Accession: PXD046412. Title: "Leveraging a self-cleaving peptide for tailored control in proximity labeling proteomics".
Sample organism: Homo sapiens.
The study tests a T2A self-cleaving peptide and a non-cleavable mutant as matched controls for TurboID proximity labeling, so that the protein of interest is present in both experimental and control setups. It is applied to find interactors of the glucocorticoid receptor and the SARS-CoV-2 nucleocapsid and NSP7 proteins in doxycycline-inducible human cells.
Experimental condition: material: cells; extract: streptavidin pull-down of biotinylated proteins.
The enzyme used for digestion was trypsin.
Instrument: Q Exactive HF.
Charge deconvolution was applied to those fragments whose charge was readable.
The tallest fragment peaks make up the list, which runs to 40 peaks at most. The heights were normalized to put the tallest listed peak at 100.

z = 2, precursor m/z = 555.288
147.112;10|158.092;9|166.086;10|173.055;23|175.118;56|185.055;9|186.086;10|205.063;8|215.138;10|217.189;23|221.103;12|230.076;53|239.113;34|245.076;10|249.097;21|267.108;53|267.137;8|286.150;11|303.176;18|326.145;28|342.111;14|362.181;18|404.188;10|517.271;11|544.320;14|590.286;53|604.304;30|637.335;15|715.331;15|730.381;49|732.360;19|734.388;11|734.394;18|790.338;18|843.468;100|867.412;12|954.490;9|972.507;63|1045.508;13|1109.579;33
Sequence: HEIGELQQR (confidence 99%)
Modifications: none
Formula: C46H76N16O16
Calculated monoisotopic mass: 1108.5625 Da
Matched intensity: 48%
Source protein: TATA element modulatory factor (TMF1, P82094)
Species: Homo sapiens
Neutral mass: 1108.561 Da
Interpreted peaks: [(843.468, "y7"), (972.507, "y8"), (175.118, "y1"), (267.108, "b2"), (730.381, "y6"), (239.113, "a2"), (249.097, "b2-H2O"), (303.176, "y2"), (362.181, "b3-H2O"), (544.320, "y4"), (286.150, "y2-NH3"), (158.092, "y1-NH3"), (954.490, "y8-H2O")]